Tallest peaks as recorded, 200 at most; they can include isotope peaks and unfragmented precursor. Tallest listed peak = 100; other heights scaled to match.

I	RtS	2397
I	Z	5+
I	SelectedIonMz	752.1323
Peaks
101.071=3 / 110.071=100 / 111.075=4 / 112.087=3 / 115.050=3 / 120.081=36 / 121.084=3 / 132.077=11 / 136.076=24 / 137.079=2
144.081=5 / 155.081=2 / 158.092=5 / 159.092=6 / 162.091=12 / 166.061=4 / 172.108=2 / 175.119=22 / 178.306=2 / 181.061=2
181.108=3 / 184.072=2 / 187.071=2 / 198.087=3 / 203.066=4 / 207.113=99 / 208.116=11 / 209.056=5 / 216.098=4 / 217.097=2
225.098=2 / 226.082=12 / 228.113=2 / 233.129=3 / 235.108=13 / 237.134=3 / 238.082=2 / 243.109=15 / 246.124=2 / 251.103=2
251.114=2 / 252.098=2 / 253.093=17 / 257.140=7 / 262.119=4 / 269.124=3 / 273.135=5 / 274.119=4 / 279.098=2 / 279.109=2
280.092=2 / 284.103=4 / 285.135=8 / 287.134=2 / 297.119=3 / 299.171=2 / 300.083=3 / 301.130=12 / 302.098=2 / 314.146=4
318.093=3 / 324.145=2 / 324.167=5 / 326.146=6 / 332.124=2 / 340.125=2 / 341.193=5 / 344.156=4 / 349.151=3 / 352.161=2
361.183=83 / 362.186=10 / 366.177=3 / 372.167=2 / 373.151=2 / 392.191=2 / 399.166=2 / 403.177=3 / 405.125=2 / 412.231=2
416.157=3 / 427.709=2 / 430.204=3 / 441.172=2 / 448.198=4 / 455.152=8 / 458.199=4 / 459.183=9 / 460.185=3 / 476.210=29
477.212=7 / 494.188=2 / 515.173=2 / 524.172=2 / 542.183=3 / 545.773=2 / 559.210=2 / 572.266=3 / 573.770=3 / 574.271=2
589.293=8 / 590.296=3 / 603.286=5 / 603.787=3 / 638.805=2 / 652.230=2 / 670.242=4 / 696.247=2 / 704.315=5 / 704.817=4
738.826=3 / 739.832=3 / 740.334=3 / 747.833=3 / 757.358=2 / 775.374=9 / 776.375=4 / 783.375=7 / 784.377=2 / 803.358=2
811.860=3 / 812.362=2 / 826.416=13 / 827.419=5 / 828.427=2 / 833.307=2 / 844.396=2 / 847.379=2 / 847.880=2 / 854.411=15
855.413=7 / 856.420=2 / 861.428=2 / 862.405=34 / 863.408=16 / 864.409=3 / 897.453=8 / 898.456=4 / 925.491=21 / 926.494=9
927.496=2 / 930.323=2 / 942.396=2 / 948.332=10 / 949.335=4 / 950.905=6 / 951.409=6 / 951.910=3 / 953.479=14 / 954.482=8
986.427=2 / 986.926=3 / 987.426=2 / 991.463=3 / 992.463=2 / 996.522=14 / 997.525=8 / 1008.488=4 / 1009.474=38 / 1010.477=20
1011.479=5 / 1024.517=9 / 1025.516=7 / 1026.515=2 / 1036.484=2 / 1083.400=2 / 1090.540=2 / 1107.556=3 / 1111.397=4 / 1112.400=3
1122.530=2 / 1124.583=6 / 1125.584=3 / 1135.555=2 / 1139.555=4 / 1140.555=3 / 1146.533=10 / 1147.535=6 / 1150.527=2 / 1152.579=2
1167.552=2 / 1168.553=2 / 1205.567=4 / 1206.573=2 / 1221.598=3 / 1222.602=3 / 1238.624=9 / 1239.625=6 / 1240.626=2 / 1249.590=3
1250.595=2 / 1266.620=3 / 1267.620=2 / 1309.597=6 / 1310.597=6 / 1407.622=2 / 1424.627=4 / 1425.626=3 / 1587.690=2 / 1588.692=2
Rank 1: SFNQAPSRPSSGGGAVHDSDSQYDYHFSWLN[Deamidated]GER, fairly high
Modified residues: deamidation on N31; Formula: C162H226N48O57; Theoretical neutral mass: 3755.6261 Da; Share of listed intensity explained: 63%; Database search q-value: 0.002; Species: Scylla paramamosain; Precursor neutral mass: 3755.625 Da; Order not fixed by the main ion series: S1-F2, Q4-Q22, G32-E33
Fragment assignments: {"175.119": "y1", "361.183": "y3", "476.210": "y4", "589.293": "y5", "775.374": "y6", "862.405": "y7", "1009.474": "y8", "1146.533": "y9", "573.770": "y9++", "1309.597": "y10", "1424.627": "y11", "1587.690": "y12", "235.108": "b2", "349.151": "b3", "158.092": "y1-NH3", "287.134": "y2-NH3", "344.156": "y3-NH3", "458.199": "y4-H2O", "459.183": "y4-NH3", "572.266": "y5-NH3", "757.358": "y6-H2O", "844.396": "y7-H2O", "991.463": "y8-H2O", "217.097": "b2-H2O", "332.124": "b3-NH3", "207.113": "a2", "115.050": "internal GG", "187.071": "internal GE", "198.087": "internal SQ-H2O", "203.066": "internal DS", "216.098": "internal SQ", "225.098": "internal HD-CO", "237.134": "internal VH", "243.109": "internal NQ", "246.124": "internal SW-CO", "251.103": "internal YD-CO", "253.093": "internal HD", "257.140": "internal HF-CO", "262.119": "internal FN", "273.135": "internal YH-CO", "274.119": "internal SW", "279.098": "internal YD", "285.135": "internal HF", "300.083": "internal DSD-H2O", "301.130": "internal YH", "302.098": "internal N[Deamidated]GE", "314.146": "internal NQA", "318.093": "internal DSD", "340.125": "internal HDS", "341.193": "internal PSR", "352.161": "internal VHD", "372.167": "internal HFS", "405.125": "internal DSDS", "412.231": "internal APSR", "416.157": "internal DYH", "448.198": "internal YHF", "455.152": "internal HDSD", "494.188": "internal DSQY", "101.071": "immonium Q", "110.071": "immonium H", "112.087": "immonium R-NH3", "120.081": "immonium F", "136.076": "immonium Y", "159.092": "immonium W", "111.075": "immonium H isotope", "121.084": "immonium F isotope", "137.079": "immonium Y isotope", "208.116": "a2 isotope", "362.186": "y3 isotope", "460.185": "y4-NH3 isotope", "477.212": "y4 isotope", "574.271": "y9++ isotope", "590.296": "y5 isotope", "776.375": "y6 isotope", "863.408": "y7 isotope", "864.409": "y7 2nd isotope", "992.463": "y8-H2O isotope", "1010.477": "y8 isotope", "1011.479": "y8 2nd isotope", "1147.535": "y9 isotope", "1310.597": "y10 isotope", "1425.626": "y11 isotope", "1588.692": "y12 isotope"}

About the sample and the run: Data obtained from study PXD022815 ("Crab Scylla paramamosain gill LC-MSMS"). Sample origin: Scylla paramamosain. Protease used: trypsin. Tandem mass spectra were obtained on Orbitrap Fusion Lumos by means of HCD fragmentation.